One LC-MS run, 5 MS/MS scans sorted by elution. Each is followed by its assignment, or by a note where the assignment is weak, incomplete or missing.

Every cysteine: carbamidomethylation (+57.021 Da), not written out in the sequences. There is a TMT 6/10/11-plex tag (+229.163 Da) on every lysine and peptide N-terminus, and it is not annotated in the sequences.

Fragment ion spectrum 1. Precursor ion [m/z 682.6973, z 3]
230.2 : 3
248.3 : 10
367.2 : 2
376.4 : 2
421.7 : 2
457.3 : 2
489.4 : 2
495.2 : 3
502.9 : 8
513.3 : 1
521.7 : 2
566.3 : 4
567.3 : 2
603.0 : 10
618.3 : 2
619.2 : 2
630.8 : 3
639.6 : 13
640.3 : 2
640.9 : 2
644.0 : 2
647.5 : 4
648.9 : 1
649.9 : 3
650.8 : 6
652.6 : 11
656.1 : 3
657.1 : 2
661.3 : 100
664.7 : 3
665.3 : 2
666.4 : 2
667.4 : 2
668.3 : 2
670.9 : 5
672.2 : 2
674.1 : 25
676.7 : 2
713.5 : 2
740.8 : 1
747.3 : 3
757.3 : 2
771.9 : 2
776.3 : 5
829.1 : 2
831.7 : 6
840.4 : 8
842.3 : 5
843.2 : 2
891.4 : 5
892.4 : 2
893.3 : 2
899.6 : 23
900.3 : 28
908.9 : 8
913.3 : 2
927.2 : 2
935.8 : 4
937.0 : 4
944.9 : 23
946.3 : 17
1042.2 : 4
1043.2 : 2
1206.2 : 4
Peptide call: QQHLRLQTATM[Oxidation]ETSR picked at isotope +1
Probability: 55%
Alternative assignments: HPSCDSFSLEPLAK, 5%
Labelled peaks for the first candidate:
230.2 : 3 = ?
248.3 : 10 = ?
367.2 : 2 = ?
376.4 : 2 = ?
421.7 : 2 = ?
457.3 : 2 = ?
489.4 : 2 = ?
495.2 : 3 = ?
502.9 : 8 = ?
513.3 : 1 = ?
521.7 : 2 = ?
566.3 : 4 = ?
567.3 : 2 = ?
603.0 : 10 = ?
618.3 : 2 = ?
619.2 : 2 = ?
630.8 : 3 = ?
639.6 : 13 = y5
640.3 : 2 = ?
640.9 : 2 = ?
644.0 : 2 = ?
647.5 : 4 = ?
648.9 : 1 = ?
649.9 : 3 = ?
650.8 : 6 = ?
652.6 : 11 = ?
656.1 : 3 = ?
657.1 : 2 = ?
661.3 : 100 = ?
664.7 : 3 = ?
665.3 : 2 = ?
666.4 : 2 = ?
667.4 : 2 = ?
668.3 : 2 = ?
670.9 : 5 = ?
672.2 : 2 = ?
674.1 : 25 = ?
676.7 : 2 = ?
713.5 : 2 = ?
740.8 : 1 = ?
747.3 : 3 = ?
757.3 : 2 = ?
771.9 : 2 = ?
776.3 : 5 = ?
829.1 : 2 = ?
831.7 : 6 = ?
840.4 : 8 = ?
842.3 : 5 = ?
843.2 : 2 = ?
891.4 : 5 = ?
892.4 : 2 = ?
893.3 : 2 = ?
899.6 : 23 = ?
900.3 : 28 = ?
908.9 : 8 = ?
913.3 : 2 = ?
927.2 : 2 = ?
935.8 : 4 = ?
937.0 : 4 = ?
944.9 : 23 = ?
946.3 : 17 = ?
1042.2 : 4 = ?
1043.2 : 2 = ?
1206.2 : 4 = ?

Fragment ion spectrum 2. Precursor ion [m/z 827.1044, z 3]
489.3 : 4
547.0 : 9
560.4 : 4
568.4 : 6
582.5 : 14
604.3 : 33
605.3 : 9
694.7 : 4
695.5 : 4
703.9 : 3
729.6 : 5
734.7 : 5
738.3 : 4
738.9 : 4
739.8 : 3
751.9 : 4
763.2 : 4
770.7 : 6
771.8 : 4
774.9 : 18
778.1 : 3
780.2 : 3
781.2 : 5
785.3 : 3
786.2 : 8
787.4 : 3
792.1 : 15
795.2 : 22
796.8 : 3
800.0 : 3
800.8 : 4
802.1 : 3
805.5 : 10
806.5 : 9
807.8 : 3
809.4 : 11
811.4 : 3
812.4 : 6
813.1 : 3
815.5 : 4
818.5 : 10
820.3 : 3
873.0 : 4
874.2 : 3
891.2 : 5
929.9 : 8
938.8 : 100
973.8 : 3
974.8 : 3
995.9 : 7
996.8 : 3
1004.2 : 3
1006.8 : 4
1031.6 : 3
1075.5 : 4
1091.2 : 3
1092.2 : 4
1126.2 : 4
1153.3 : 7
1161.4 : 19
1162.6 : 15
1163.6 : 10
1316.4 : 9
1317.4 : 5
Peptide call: TSAN[Deamidated]MKAPQSLASSNSAQAR
Probability: 98%
Alternative assignments: nothing close
Monoisotopic mass: 2478.2902 Da; Share of listed intensity explained: 45%
Labelled peaks:
489.3 : 4 = b3
547.0 : 9 = b6++
560.4 : 4 = ?
568.4 : 6 = ?
582.5 : 14 = b7++ or y15+++
604.3 : 33 = b4
605.3 : 9 = b4 M+1
694.7 : 4 = ?
695.5 : 4 = ?
703.9 : 3 = ?
729.6 : 5 = ?
734.7 : 5 = ?
738.3 : 4 = ?
738.9 : 4 = ?
739.8 : 3 = ?
751.9 : 4 = ?
763.2 : 4 = ?
770.7 : 6 = ?
771.8 : 4 = ?
774.9 : 18 = ?
778.1 : 3 = ?
780.2 : 3 = ?
781.2 : 5 = ?
785.3 : 3 = ?
786.2 : 8 = b11-H2O++
787.4 : 3 = ?
792.1 : 15 = ?
795.2 : 22 = b11++
796.8 : 3 = ?
800.0 : 3 = ?
800.8 : 4 = ?
802.1 : 3 = ?
805.5 : 10 = ?
806.5 : 9 = ?
807.8 : 3 = ?
809.4 : 11 = ?
811.4 : 3 = ?
812.4 : 6 = ?
813.1 : 3 = ?
815.5 : 4 = ?
818.5 : 10 = ?
820.3 : 3 = y8
873.0 : 4 = y15++
874.2 : 3 = ?
891.2 : 5 = ?
929.9 : 8 = ?
938.8 : 100 = y16++
973.8 : 3 = ?
974.8 : 3 = ?
995.9 : 7 = ?
996.8 : 3 = ?
1004.2 : 3 = ?
1006.8 : 4 = ?
1031.6 : 3 = y18++
1075.5 : 4 = ?
1091.2 : 3 = ?
1092.2 : 4 = ?
1126.2 : 4 = ?
1153.3 : 7 = b19++
1161.4 : 19 = ?
1162.6 : 15 = ?
1163.6 : 10 = ?
1316.4 : 9 = y13
1317.4 : 5 = y13 M+1

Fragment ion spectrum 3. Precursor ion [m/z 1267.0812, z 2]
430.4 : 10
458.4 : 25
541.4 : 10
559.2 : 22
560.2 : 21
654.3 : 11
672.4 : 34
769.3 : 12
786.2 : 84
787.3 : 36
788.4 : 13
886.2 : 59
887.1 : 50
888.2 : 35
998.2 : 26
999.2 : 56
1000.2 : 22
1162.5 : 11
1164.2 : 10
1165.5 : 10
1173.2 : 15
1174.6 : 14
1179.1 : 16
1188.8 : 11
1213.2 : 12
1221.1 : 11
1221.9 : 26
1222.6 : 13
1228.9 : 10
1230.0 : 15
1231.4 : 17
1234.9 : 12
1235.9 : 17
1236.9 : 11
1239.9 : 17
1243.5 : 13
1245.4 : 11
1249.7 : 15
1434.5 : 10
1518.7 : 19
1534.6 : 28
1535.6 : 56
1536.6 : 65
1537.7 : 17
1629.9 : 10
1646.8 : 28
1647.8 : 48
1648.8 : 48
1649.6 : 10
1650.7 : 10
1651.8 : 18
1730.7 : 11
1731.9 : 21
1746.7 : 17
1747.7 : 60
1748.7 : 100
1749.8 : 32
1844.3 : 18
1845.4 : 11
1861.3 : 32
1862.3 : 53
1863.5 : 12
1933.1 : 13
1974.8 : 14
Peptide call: EVTINPDTTCGN[Deamidated]DWVCEHR
Probability: 80%
Alternative assignments: EVTINPDTTCGNDWVCEHR picked at isotope +1, 5%
Labelled peaks for the first candidate:
430.4 : 10 = a2
458.4 : 25 = b2
541.4 : 10 = b3-H2O
559.2 : 22 = b3
560.2 : 21 = ?
654.3 : 11 = b4-H2O
672.4 : 34 = b4
769.3 : 12 = b5-NH3
786.2 : 84 = b5
787.3 : 36 = b5 M+1
788.4 : 13 = ?
886.2 : 59 = y6
887.1 : 50 = ?
888.2 : 35 = ?
998.2 : 26 = ?
999.2 : 56 = ?
1000.2 : 22 = ?
1162.5 : 11 = ?
1164.2 : 10 = ?
1165.5 : 10 = ?
1173.2 : 15 = y9
1174.6 : 14 = ?
1179.1 : 16 = ?
1188.8 : 11 = ?
1213.2 : 12 = ?
1221.1 : 11 = ?
1221.9 : 26 = ?
1222.6 : 13 = ?
1228.9 : 10 = ?
1230.0 : 15 = ?
1231.4 : 17 = ?
1234.9 : 12 = ?
1235.9 : 17 = ?
1236.9 : 11 = ?
1239.9 : 17 = ?
1243.5 : 13 = ?
1245.4 : 11 = ?
1249.7 : 15 = ?
1434.5 : 10 = y11
1518.7 : 19 = ?
1534.6 : 28 = ?
1535.6 : 56 = y12
1536.6 : 65 = y12 M+1
1537.7 : 17 = ?
1629.9 : 10 = ?
1646.8 : 28 = ?
1647.8 : 48 = b13
1648.8 : 48 = b13 M+1
1649.6 : 10 = ?
1650.7 : 10 = ?
1651.8 : 18 = ?
1730.7 : 11 = ?
1731.9 : 21 = ?
1746.7 : 17 = ?
1747.7 : 60 = y14
1748.7 : 100 = ?
1749.8 : 32 = ?
1844.3 : 18 = ?
1845.4 : 11 = ?
1861.3 : 32 = y15
1862.3 : 53 = ?
1863.5 : 12 = ?
1933.1 : 13 = b15
1974.8 : 14 = y16

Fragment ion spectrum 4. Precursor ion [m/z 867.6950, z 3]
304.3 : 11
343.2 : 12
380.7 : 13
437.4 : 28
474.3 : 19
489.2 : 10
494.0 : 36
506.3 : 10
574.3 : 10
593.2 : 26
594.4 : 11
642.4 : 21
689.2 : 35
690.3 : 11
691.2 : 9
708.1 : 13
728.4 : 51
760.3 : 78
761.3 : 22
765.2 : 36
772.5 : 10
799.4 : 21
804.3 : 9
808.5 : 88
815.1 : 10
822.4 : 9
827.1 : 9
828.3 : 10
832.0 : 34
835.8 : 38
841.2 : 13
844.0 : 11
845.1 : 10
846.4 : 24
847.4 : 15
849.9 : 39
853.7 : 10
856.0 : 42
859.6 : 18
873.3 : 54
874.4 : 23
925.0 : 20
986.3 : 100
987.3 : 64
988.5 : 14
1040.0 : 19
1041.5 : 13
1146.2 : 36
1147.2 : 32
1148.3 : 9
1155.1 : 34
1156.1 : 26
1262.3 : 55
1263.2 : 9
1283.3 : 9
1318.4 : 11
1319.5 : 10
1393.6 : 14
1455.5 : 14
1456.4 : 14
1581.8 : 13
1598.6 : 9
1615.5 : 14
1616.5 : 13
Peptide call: CVAEALLCN[Deamidated]GQDDCGDSSDER
Probability: 90%
Alternative assignments: nothing close
Monoisotopic mass: 2600.0628 Da; Share of listed intensity explained: 60%
Labelled peaks:
304.3 : 11 = ?
343.2 : 12 = ?
380.7 : 13 = ?
437.4 : 28 = ?
474.3 : 19 = ?
489.2 : 10 = b2
494.0 : 36 = ?
506.3 : 10 = ?
574.3 : 10 = ?
593.2 : 26 = y5
594.4 : 11 = y5 M+1
642.4 : 21 = y11++
689.2 : 35 = b4
690.3 : 11 = b4 M+1
691.2 : 9 = ?
708.1 : 13 = y6
728.4 : 51 = y13++
760.3 : 78 = b5
761.3 : 22 = b5 M+1
765.2 : 36 = y7
772.5 : 10 = b12-H2O++
799.4 : 21 = ?
804.3 : 9 = ?
808.5 : 88 = y14++
815.1 : 10 = ?
822.4 : 9 = ?
827.1 : 9 = ?
828.3 : 10 = ?
832.0 : 34 = ?
835.8 : 38 = ?
841.2 : 13 = ?
844.0 : 11 = ?
845.1 : 10 = ?
846.4 : 24 = ?
847.4 : 15 = ?
849.9 : 39 = ?
853.7 : 10 = ?
856.0 : 42 = ?
859.6 : 18 = ?
873.3 : 54 = b6
874.4 : 23 = b6 M+1
925.0 : 20 = y8
986.3 : 100 = b7
987.3 : 64 = b7 M+1
988.5 : 14 = ?
1040.0 : 19 = y9
1041.5 : 13 = ?
1146.2 : 36 = b8
1147.2 : 32 = b8 M+1
1148.3 : 9 = ?
1155.1 : 34 = y10
1156.1 : 26 = y10 M+1
1262.3 : 55 = ?
1263.2 : 9 = ?
1283.3 : 9 = y11
1318.4 : 11 = b10
1319.5 : 10 = b10 M+1
1393.6 : 14 = ?
1455.5 : 14 = y13
1456.4 : 14 = y13 M+1
1581.8 : 13 = ?
1598.6 : 9 = ?
1615.5 : 14 = y14
1616.5 : 13 = y14 M+1

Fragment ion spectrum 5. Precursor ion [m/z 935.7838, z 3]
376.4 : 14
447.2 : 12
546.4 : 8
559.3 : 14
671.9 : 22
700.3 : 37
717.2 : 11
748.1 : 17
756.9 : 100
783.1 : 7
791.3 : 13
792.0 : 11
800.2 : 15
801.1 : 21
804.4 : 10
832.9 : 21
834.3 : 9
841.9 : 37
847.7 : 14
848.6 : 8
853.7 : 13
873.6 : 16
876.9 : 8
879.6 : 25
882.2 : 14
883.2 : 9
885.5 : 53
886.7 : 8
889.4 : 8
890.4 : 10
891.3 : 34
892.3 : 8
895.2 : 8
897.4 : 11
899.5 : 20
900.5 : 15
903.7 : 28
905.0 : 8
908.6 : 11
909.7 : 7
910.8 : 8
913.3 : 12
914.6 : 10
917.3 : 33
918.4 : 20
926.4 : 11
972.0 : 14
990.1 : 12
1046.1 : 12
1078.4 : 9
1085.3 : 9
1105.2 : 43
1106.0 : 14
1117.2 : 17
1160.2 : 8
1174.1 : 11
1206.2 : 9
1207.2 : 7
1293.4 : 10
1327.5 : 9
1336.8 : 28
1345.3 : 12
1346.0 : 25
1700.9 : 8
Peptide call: GGNTGTSGGQAGPAGLSTPSTSTSNN[Deamidated]SLP
Probability: 40%
Alternative assignments: GGNTGTSGGQAGPAGLSTPSTSTSN[Deamidated]NSLP, 40%
Labelled peaks for the first candidate:
376.4 : 14 = ?
447.2 : 12 = ?
546.4 : 8 = ?
559.3 : 14 = b4 or b11++
671.9 : 22 = b14++
700.3 : 37 = b15++
717.2 : 11 = b6
748.1 : 17 = ?
756.9 : 100 = b16++
783.1 : 7 = ?
791.3 : 13 = b17-H2O++
792.0 : 11 = ?
800.2 : 15 = b17++
801.1 : 21 = ?
804.4 : 10 = b7
832.9 : 21 = ?
834.3 : 9 = ?
841.9 : 37 = b18-H2O++
847.7 : 14 = ?
848.6 : 8 = ?
853.7 : 13 = ?
873.6 : 16 = ?
876.9 : 8 = ?
879.6 : 25 = ?
882.2 : 14 = ?
883.2 : 9 = ?
885.5 : 53 = ?
886.7 : 8 = ?
889.4 : 8 = ?
890.4 : 10 = b19-H2O++ or a9
891.3 : 34 = ?
892.3 : 8 = ?
895.2 : 8 = ?
897.4 : 11 = ?
899.5 : 20 = b19++
900.5 : 15 = ?
903.7 : 28 = ?
905.0 : 8 = ?
908.6 : 11 = ?
909.7 : 7 = ?
910.8 : 8 = ?
913.3 : 12 = ?
914.6 : 10 = ?
917.3 : 33 = ?
918.4 : 20 = ?
926.4 : 11 = ?
972.0 : 14 = ?
990.1 : 12 = ?
1046.1 : 12 = ?
1078.4 : 9 = b23-H2O++
1085.3 : 9 = ?
1105.2 : 43 = y11
1106.0 : 14 = y11 M+1
1117.2 : 17 = ?
1160.2 : 8 = ?
1174.1 : 11 = ?
1206.2 : 9 = y12
1207.2 : 7 = y12 M+1
1293.4 : 10 = y13
1327.5 : 9 = ?
1336.8 : 28 = b28-H2O++
1345.3 : 12 = ?
1346.0 : 25 = b28++
1700.9 : 8 = ?

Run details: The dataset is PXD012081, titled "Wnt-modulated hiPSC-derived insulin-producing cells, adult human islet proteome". Origin (species): Homo sapiens. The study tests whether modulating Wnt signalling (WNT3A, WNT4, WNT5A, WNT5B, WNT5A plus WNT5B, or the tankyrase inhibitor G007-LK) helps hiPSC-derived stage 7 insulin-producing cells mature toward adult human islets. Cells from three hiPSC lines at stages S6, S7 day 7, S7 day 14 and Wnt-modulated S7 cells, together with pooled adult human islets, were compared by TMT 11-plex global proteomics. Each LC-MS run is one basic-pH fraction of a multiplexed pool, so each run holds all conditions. Proteolytic enzyme: trypsin. How were the spectra acquired? On Orbitrap Fusion, using CID. Fragments were measured at unit resolution, so match them within 0.5 m/z.